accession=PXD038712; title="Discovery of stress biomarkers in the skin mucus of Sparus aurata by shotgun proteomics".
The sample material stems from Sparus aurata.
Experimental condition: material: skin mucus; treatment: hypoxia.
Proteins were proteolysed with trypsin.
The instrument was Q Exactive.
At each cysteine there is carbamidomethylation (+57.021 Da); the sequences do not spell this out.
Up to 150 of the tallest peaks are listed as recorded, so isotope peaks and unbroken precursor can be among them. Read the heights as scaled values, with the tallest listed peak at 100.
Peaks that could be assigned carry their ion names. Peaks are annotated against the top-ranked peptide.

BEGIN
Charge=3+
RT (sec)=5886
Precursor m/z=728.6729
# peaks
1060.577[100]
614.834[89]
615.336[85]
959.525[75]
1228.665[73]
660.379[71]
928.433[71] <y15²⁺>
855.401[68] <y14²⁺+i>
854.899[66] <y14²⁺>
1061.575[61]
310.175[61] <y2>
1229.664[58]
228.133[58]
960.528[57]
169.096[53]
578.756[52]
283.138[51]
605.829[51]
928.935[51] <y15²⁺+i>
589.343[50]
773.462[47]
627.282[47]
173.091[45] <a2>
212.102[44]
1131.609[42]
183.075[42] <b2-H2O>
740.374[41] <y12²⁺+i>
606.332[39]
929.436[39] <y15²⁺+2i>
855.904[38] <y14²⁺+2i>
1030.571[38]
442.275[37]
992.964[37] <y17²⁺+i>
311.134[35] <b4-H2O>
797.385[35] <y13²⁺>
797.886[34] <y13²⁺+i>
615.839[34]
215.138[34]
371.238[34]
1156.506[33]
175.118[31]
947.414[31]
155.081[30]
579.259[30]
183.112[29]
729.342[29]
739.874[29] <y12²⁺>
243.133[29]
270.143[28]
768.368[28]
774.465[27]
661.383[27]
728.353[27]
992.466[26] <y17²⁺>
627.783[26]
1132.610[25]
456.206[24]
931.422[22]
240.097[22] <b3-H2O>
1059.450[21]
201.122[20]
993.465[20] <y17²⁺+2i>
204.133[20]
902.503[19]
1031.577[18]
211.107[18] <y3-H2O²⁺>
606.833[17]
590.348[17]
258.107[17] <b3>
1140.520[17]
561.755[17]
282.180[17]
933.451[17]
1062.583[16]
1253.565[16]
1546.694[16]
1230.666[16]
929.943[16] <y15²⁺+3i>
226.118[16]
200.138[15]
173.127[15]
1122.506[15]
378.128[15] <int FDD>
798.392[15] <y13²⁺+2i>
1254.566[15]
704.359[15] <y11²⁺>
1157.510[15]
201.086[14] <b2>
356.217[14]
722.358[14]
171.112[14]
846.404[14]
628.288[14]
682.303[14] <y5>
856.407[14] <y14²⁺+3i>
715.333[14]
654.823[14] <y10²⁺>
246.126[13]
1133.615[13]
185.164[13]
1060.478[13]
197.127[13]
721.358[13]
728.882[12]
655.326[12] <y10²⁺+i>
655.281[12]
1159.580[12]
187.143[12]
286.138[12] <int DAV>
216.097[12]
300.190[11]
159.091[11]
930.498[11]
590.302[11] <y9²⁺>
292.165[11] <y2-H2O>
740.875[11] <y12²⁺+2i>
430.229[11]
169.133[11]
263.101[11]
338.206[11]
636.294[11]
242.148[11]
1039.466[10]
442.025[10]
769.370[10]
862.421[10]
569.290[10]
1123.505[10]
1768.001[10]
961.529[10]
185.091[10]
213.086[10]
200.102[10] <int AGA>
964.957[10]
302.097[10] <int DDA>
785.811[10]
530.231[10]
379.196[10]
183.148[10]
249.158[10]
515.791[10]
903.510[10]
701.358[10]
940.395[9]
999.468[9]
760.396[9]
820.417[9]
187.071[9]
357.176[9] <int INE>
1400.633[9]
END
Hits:
1. EAGAFDDAVEERVINEEYK | 90%
Error: -2.3 ppm; Precursor neutral mass: 2182.997 Da